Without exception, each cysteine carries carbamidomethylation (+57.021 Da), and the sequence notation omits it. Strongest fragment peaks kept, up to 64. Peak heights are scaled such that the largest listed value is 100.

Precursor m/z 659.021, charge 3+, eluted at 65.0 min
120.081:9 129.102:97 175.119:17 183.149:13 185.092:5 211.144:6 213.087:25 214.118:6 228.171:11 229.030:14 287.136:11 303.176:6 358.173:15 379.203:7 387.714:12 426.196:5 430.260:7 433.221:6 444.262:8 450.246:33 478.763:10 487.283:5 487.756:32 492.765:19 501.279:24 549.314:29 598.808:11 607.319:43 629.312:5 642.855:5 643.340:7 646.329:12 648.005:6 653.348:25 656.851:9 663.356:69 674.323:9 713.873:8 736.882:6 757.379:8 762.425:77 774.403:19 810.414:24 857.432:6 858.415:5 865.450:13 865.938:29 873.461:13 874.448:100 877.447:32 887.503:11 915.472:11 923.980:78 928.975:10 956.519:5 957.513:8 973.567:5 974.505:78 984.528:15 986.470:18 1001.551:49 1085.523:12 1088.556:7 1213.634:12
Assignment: KVQFRDLNPDVNVFQR
Posterior probability: 0.99
Modifications: none; Molecular formula: C88H139N27O25; Calculated monoisotopic mass: 1974.0435 Da; Protein match: V-type proton ATPase 116 kDa subunit a 1 (ATP6V0A1, Q93050); Position in protein: 34-49; Taxon: Homo sapiens
Fragment ions: 175.119 (y1 +R), 303.176 (y2 +Q), 450.246 (y3 +F), 549.314 (y4 +V), 663.356 (y5 +N), 762.425 (y6 +V), 877.447 (y7 +D), 974.505 (y8 +P), 487.756 (y8²⁺), 1088.556 (y9 +N), 736.882 (y12²⁺ +RDL), 810.414 (y13²⁺ +F), 874.448 (y14²⁺ +Q), 923.980 (y15²⁺ +V), 228.171 (b2 +KV), 387.714 (b6²⁺), 887.503 (b7 +L), 444.262 (b7²⁺), 1001.551 (b8 +N), 501.279 (b8²⁺), 1213.634 (b10 +PD), 607.319 (b10²⁺), 656.851 (b11²⁺ +V), 713.873 (b12²⁺ +N), 433.221 (y3-NH3), 646.329 (y5-NH3), 865.938 (y14-NH3²⁺), 915.472 (y15-NH3²⁺), 211.144 (b2-NH3), 379.203 (b6-NH3²⁺), 984.528 (b8-NH3), 492.765 (b8-NH3²⁺), 598.808 (b10-NH3²⁺), 653.348 (precursor-NH3³⁺), 185.092 (int(PD-CO)), 213.087 (int(PD)), 214.118 (int(VN)), 426.196 (int(NPDV)), 120.081 (immonium F)

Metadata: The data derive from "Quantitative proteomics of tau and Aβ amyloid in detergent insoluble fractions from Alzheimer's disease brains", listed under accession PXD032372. organism=Homo sapiens. Sample details: material: frontal cortex; clinical group: Alzheimer's disease. The protein sample was treated with Lys-N for digestion. The mass spectrometer used was Orbitrap Eclipse, with HCD as the fragmentation method.